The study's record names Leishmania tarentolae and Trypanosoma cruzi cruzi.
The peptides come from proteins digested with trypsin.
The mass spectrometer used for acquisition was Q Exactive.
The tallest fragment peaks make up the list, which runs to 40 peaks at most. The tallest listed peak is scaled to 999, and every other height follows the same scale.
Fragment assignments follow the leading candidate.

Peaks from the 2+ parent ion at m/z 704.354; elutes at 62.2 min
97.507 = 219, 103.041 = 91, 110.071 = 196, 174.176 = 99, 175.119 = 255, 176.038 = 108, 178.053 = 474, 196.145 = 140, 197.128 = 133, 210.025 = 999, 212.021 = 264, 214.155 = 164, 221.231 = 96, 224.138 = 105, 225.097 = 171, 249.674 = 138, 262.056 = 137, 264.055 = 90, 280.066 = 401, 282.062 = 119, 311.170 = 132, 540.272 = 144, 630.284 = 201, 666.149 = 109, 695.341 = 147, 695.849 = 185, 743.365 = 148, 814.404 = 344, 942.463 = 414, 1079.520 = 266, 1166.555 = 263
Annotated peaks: y1 (175.119) | y4 (630.284) | y5 (743.365) | y6 (814.404) | y7 (942.463) | y8 (1079.520) | y8^2 (540.272) | y9 (1166.555) | b2-H2O (224.138) | b3-H2O (311.170) | a2 (214.155) | precursor-H2O^2 (695.341) | int SH (225.097) | H immonium (110.071) | precursor-H2O^2 iso1 (695.849)
Suggested sequence: QLSHQALYYER
Posterior probability: 99%
Mods: none; Calculated monoisotopic mass: 1406.6943 Da; Observed mass: 1406.693 Da